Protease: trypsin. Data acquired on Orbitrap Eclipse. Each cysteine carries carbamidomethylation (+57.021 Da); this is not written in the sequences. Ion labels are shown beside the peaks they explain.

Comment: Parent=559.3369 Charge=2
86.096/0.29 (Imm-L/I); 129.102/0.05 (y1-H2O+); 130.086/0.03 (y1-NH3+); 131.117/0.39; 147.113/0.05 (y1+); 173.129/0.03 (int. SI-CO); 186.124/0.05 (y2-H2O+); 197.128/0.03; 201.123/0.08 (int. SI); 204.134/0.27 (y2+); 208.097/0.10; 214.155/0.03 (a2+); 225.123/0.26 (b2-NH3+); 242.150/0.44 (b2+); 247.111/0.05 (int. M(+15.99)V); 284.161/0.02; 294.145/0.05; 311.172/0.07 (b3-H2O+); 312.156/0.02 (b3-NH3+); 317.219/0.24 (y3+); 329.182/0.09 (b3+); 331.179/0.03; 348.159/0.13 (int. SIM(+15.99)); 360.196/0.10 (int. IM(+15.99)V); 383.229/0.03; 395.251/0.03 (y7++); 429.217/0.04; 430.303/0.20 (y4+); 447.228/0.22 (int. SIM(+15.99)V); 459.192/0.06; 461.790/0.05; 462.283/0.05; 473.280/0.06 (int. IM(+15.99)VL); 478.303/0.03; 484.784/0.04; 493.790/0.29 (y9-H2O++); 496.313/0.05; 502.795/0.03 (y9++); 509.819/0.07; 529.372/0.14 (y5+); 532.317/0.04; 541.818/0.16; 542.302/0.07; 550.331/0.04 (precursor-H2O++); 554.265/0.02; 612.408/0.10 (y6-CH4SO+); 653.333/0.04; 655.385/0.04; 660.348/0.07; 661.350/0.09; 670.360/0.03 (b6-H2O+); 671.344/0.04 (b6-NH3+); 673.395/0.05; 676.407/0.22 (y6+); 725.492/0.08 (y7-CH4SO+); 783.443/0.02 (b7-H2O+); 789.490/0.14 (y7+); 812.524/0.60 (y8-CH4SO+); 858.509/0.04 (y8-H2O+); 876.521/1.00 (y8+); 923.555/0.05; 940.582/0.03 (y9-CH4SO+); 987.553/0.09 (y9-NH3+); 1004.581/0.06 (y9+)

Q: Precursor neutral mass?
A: Multiplying (m/z − 1.00728) by 2 gives a neutral mass of 1116.659 Da.

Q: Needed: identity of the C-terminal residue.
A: K = lysine.

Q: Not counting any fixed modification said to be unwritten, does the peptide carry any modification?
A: Yep: oxidation on M5.

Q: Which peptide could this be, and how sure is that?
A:
* LQSIM(+15.99)VLLGK, 99%

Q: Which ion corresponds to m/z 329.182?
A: The signal at m/z 329.182 corresponds to b3+, namely the first 3 residues (LQS), charge 1+.

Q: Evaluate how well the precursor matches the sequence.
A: Against the calculated m/z of 559.3361, the error is +1.4 ppm.

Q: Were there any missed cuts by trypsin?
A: The peptide contains none.